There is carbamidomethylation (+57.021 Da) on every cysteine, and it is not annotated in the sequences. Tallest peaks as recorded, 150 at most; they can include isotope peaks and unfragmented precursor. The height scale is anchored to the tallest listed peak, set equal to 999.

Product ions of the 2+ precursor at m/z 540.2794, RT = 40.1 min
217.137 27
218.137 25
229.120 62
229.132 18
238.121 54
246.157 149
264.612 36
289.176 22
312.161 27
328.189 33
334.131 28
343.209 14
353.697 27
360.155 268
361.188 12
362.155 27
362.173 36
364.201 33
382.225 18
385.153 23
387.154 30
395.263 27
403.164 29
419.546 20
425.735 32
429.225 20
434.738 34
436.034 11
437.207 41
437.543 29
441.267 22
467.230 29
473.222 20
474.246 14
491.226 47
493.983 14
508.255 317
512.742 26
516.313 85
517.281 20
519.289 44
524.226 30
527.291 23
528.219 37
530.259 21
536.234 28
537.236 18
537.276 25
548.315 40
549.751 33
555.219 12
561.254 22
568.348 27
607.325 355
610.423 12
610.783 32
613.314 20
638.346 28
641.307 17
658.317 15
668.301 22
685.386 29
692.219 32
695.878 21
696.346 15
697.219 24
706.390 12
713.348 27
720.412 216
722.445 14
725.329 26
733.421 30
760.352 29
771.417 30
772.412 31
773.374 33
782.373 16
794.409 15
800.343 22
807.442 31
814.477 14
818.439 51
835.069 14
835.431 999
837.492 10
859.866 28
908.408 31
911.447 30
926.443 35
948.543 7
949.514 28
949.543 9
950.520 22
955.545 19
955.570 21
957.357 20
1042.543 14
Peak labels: a2 (217.137), internal ID (229.120), y2-NH3 (229.132), y2 (246.157), internal DLV (328.189), b3 (360.155), y3 (361.188), internal VFD (362.173), y4-NH3 (491.226), y4 (508.255), y5 (607.325), y6 (720.412), y7 (835.431)
First choice: MIDLVFDAR [very strong]
Chemical formula: C48H78N12O14S | Theoretical neutral mass: 1078.5481 Da | Precursor error: -3.6 ppm | Bonds covered: 6 of 8 | Source protein: Pirin-like protein CC_3178 (CC_3178, P58114) | Residues: 1-9 | Measured neutral mass: 1078.544 Da

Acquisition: The specimen is from Caulobacter vibrioides NA1000. Sample conditions: strain: NA1000; material: whole cells. Proteins were digested with trypsin. What were the spectra measured on? timsTOF Pro.